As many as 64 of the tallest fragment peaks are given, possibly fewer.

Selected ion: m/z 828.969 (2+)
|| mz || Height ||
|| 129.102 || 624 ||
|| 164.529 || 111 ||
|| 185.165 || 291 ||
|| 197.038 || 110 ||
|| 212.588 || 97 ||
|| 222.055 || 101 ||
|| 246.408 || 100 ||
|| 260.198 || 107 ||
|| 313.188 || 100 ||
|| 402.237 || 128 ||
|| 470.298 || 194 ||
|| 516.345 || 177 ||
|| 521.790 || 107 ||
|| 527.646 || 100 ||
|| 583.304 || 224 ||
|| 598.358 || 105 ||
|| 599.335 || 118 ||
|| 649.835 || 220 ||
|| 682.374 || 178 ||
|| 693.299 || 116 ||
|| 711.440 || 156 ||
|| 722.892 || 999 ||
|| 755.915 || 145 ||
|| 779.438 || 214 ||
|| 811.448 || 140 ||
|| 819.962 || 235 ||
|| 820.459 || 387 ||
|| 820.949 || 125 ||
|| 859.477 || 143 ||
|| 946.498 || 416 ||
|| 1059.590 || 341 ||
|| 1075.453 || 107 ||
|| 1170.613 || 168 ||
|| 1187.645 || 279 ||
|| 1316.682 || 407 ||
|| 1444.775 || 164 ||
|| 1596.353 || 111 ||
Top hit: VIKEQLSNNDKQLK
Reliability: high, 99%
Mods: none
Formula: C71H125N21O24
Calculated monoisotopic mass: 1655.9206 Da
Intensity explained: 74%
From protein: ATP synthase subunit b (atpF, F0RHV3)
Species: Cellulophaga lytica
Order not fixed by the main ion series: N8-D10, K11-Q12
Peak assignments: 129.102 = y1-H2O, 185.165 = a2, 260.198 = y2, 470.298 = b4, 516.345 = y4, 598.358 = b5, 649.835 = y11-H2O(2+), 711.440 = b6, 722.892 = y12(2+), 755.915 = b13(2+), 779.438 = y13(2+), 819.962 = precursor-H2O(2+), 820.459 = precursor-NH3(2+), 859.477 = y7, 946.498 = y8, 1059.590 = y9, 1170.613 = y10-NH3, 1187.645 = y10, 1316.682 = y11, 1444.775 = y12

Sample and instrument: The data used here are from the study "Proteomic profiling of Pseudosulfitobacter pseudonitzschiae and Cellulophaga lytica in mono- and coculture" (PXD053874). Species listed for the study: Cellulophaga lytica and Pseudosulfitobacter pseudonitzschiae. Experimental condition: material: cells from agar colonies; medium: RMAR agar (1.2% agar). The protein sample was treated with trypsin for digestion. The instrument in this experiment was Orbitrap Exploris 480; ions were fragmented by HCD.